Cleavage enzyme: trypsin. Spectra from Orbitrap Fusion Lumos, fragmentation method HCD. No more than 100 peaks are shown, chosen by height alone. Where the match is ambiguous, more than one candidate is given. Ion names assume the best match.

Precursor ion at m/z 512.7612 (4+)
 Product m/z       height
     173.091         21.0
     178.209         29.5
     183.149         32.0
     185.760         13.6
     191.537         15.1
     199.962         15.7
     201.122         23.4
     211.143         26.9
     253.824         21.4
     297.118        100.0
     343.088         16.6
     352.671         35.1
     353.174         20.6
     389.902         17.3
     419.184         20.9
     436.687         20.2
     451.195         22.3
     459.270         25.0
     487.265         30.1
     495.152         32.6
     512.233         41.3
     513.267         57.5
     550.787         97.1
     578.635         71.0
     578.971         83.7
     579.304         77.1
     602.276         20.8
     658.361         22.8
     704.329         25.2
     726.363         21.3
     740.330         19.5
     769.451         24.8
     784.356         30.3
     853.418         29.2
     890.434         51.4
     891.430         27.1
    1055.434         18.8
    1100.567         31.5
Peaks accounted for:
m/z 704.329: y5
m/z 352.671: y5²⁺
m/z 890.434: y7 +SV
m/z 1100.567: y9 +PL
m/z 550.787: y9²⁺
m/z 726.363: y12²⁺ +GFF
m/z 578.635: y15³⁺ +PGK
m/z 297.118: b3-H2O
m/z 451.195: b5-H2O
m/z 784.356: b8-NH3
m/z 183.149: internal-PL-CO
m/z 201.122: internal-LS
m/z 211.143: internal-PL
m/z 487.265: internal-PGKGF
m/z 353.174: y5²⁺+i
m/z 578.971: y15³⁺+i
m/z 579.304: y15³⁺+2i
m/z 891.430: y7+i
Hits:
- QADPGKGFFPLSVHYQEK (confidence 90%)
PTMs: none
Chemical formula: C95H138N24O27
Backbone bonds with an ion: 5 of 17